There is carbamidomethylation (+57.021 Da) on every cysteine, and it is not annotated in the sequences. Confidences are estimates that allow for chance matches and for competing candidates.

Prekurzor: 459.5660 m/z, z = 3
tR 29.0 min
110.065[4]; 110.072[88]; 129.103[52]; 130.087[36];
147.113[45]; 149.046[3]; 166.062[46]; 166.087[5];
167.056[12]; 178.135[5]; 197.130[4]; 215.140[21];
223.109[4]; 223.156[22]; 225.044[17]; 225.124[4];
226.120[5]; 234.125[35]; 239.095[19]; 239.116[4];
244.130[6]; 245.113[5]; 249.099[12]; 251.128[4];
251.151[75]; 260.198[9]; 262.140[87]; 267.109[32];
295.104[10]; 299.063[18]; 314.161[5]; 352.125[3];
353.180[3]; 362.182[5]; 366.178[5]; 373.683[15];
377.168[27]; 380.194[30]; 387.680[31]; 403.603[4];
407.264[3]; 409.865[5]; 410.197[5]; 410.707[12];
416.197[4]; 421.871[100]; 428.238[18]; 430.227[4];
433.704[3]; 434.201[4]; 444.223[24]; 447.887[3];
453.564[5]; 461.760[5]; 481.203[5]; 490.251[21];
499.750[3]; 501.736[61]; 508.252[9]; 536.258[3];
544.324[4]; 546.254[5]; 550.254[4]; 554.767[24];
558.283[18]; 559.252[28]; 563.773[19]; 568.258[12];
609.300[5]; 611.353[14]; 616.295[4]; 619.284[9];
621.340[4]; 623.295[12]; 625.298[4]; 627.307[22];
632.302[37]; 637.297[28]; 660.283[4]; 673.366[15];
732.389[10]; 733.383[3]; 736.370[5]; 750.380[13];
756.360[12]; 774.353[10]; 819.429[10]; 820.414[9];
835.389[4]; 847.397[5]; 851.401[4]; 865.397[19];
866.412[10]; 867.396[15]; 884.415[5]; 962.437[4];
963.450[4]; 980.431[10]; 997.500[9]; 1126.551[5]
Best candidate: IHELQEHIDDK 99%
Molecular formula: C59H93N17O21
Theoretical neutral mass: 1375.6732 Da
Intensity explained: 59%
Backbone bonds with an ion: 10 of 10
From protein: ATPase PAAT (PAAT, Q9H8K7)
Residues: 401-411
Taxon: Homo sapiens
Measured neutral mass: 1375.676 Da
Explained peaks: 110.07 [immonium H], 129.10 [y1-H2O], 130.09 [y1-NH3], 147.11 [y1], 223.16 [a2], 239.12 [HE-CO internal], 244.13 [y2-H2O], 245.11 [y2-NH3], 249.10 [HE-H2O internal], 251.15 [b2], 262.14 [y2], 267.11 [HE internal], 314.16 [y5^2], 362.18 [b3-H2O], 366.18 [HID internal], 377.17 [y3], 380.19 [b3], 421.87 [y10^3], 433.70 [y7-H2O^2], 434.20 [y7-NH3^2], 444.22 [b7^2], 453.56 [p-H2O^3], 481.20 [HIDD internal], 490.25 [y4], 508.25 [HELQ internal], 554.77 [y9-H2O^2], 558.28 [b9^2], 563.77 [y9^2], 609.30 [y5-H2O], 621.34 [b5], 623.30 [y10-H2O^2], 627.31 [y5], 632.30 [y10^2], 750.38 [b6], 756.36 [y6], 866.41 [y7-H2O], 867.40 [y7-NH3], 884.42 [y7], 997.50 [y8], 1126.55 [y9]

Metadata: The sample originates from Homo sapiens. Digested with trypsin. The spectra were recorded with HCD fragmentation.